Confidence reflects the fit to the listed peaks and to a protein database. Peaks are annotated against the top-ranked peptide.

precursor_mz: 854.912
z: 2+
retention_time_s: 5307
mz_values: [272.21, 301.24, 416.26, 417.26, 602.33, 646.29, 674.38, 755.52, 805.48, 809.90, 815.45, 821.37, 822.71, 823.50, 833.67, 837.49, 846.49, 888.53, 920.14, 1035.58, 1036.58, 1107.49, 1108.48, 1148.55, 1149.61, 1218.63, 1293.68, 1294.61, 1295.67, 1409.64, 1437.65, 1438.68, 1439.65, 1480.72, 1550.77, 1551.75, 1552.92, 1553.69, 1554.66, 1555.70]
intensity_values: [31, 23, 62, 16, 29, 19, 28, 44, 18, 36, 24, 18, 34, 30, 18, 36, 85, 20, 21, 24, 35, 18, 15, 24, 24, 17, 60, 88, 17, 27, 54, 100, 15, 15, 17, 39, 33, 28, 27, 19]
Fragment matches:
  272.21 y2 +PR
  674.38 y5 +LC(cam)E
  821.37 y6 +F
  1107.49 y9 +NTA
  1293.68 y11 +GE
  301.24 b1 +(tmt)-A
  416.26 b2 +D
  602.33 b4 +GE
  888.53 b7 +NTA
  1035.58 b8 +F
  1148.55 b9 +L
  1437.65 b11 +C(cam)E
  1218.63 y10-H2O
  1409.64 a11
  417.26 b2 isotope
  1108.48 y9 isotope
Peptide: (tmt)-ADGENTAFLC(cam)EPR - 0.99
Modifications: a TMT 6/10/11-plex tag on the N-terminus and carbamidomethylation on C10
Calculated mass: 1707.8089 Da
Bonds covered: 7 of 12
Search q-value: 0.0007
Protein match: Protein TANC1 (TANC1, Q9C0D5)
Location: 825-837
Taxon: Homo sapiens
Observed mass: 1707.809 Da
Order not fixed by the main ion series: G3-E4, N5-A7, C10-E11, P12-R13

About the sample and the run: The origin of the sample is Homo sapiens. Digestion enzyme: trypsin. Fragment spectra were generated by CID and measured on Orbitrap Fusion. MS2 resolution: low (0.5 m/z tolerance).